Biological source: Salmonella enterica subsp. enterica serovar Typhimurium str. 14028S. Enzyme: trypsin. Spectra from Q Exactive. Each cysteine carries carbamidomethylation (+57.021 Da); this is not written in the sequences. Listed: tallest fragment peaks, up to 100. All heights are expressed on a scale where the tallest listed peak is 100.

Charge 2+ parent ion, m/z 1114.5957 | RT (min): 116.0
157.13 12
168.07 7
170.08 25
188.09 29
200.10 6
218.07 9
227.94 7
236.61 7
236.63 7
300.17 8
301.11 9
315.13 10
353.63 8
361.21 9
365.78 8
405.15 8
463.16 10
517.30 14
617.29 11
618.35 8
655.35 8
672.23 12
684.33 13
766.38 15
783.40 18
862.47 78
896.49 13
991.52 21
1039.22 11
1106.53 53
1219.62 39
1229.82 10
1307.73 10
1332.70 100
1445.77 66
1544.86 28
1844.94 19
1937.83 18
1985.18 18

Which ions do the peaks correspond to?
157.13  a2
200.10  int(AQ)
301.11  int(QDG)
315.13  int(AQD)
361.21  y3
517.30  y5
617.29  int(PFTGVD)
618.35  y6
684.33  b7
766.38  b8-NH3
783.40  b8
862.47  y8
896.49  b9
991.52  y9
1106.53  y10
1219.62  y11
1332.70  y12
1445.77  y13
1544.86  y14
1844.94  y17

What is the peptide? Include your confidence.
1) AIAQDGQVILLDEPFTGVDVK (high, 99%)

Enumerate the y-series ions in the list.
y3, y5, y6, y8, y9, y10, y11, y12, y13, y14 and y17.

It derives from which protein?
ATP-binding protein (sitB, A0A0F6B5S9, Salmonella typhimurium), residues 155 to 175 (not unique: other genes encoding it, 8).